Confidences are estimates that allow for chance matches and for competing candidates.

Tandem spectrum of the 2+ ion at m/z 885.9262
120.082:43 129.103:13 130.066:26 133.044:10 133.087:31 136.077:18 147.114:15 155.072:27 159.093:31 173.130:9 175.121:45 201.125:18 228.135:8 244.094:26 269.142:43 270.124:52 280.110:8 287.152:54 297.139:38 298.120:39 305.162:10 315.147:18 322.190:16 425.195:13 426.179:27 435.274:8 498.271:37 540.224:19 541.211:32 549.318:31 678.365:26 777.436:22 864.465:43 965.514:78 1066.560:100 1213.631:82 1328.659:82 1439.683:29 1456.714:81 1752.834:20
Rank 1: QWQDFTTSVENLFR (secure, 99%)
Theoretical neutral mass: 1769.8373 Da
Error: +0.3 ppm
Backbone bonds with an ion: 12 of 13
Protein's organism: Homo sapiens
Precursor neutral mass: 1769.838 Da
Assigned peaks:
ion	m/z
y1	175.121
y2	322.190
y3	435.274
y4	549.318
y5	678.365
y6	777.436
y7	864.465
y8	965.514
y9	1066.560
y10	1213.631
y11	1328.659
y12	1456.714
b2	315.147
y2-NH3	305.162
y12-NH3	1439.683
b2-H2O	297.139
b2-NH3	298.120
b3-H2O	425.195
b3-NH3	426.179
b4-H2O	540.224
b4-NH3	541.211
a2	287.152
internal-NL	228.135
internal-QD	244.094
imm(F)	120.082
imm(W)	159.093

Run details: Sample species: Homo sapiens. Proximity-labelling proteomics to find proteins interacting with the Kv1.3 potassium channel in Jurkat T cells. TurboID was fused to the N or C terminus of Kv1.3, or to a C-terminal fusion lacking the PDZ-binding motif, and stably expressed. Biotinylated proteins (streptavidin pull-down) and whole-cell proteomes were compared with untransduced control cells (n=3 per group). Sample details: strain: Jurkat clone E6-1; material: cells; medium: RPMI-1640 with 10% FBS. The protease used was trypsin. The instrument in this experiment was Q Exactive. Charge deconvolution was applied to those fragments whose charge was readable.